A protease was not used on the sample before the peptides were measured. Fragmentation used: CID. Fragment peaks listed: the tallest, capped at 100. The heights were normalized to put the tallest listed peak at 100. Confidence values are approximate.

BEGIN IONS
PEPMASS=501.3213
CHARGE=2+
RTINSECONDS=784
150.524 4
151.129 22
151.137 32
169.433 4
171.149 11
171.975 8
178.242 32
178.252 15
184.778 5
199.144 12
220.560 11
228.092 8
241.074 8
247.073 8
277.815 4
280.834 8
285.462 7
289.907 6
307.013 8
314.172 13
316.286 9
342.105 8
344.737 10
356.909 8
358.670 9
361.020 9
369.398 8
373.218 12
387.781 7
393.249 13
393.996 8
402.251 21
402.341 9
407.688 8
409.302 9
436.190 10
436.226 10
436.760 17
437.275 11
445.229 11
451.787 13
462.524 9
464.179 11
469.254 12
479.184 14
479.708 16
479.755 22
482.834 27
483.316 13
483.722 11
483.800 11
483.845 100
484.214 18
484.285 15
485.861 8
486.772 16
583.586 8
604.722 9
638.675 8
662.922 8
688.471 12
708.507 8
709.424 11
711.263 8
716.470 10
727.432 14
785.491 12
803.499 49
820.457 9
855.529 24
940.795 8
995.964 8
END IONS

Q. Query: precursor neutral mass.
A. Using (m/z − 1.00728) × 2, the mass is 1000.628 Da.

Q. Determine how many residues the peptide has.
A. Residues: 9.

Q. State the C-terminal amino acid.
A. That is lysine (K).

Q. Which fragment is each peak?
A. 688.471 is y6, 344.737 is y6++, 803.499 is y7, 402.251 is y7++, 451.787 is y8++, 199.144 is b2, 314.172 is b3, 727.432 is b7, 855.529 is b8, 785.491 is y7-H2O, 393.249 is y7-H2O++, 709.424 is b7-H2O, 171.149 is a2

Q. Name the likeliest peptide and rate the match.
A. {"VVDAKTLKK": "99%"}

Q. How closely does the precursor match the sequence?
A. Error 0.0 ppm vs. calculated m/z 501.3213.

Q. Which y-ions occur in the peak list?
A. y6, y7 and y8.

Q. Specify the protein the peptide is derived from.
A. X-ray repair cross-complementing protein 5 (XRCC5, P13010), residues 278 to 286.